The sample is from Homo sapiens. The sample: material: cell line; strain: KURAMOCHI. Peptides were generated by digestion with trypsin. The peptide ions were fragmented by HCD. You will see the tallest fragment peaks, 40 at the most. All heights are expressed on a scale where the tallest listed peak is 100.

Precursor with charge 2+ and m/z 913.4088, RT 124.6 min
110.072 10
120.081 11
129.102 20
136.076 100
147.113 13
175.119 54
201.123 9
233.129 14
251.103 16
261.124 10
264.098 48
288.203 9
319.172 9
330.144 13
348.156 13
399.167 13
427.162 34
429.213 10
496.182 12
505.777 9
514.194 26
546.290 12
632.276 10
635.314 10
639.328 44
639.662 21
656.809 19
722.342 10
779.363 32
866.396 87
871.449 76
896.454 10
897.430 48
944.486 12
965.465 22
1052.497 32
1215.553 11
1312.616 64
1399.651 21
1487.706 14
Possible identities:
1. [+43.0058]-GYYSPYSVSGSGSTAGSR: 0.99
Chemical formula: C77H112N22O30 | Error: +6.3 ppm | Matched intensity: 66% | Bonds covered: 12 of 17
What each peak is:
136.076	Imm-Y
175.119	y1
233.129	PY-CO internal
251.103	YS internal
261.124	PY internal
264.098	b2
319.172	y3
330.144	YSP-H2O internal
348.156	YSP internal
399.167	a3
427.162	b3
496.182	b4-H2O
514.194	b4
635.314	y7
656.809	y14 2+
722.342	y8
779.363	y9
866.396	y10
965.465	y11
1052.497	y12
1215.553	y13
1312.616	y14
1399.651	y15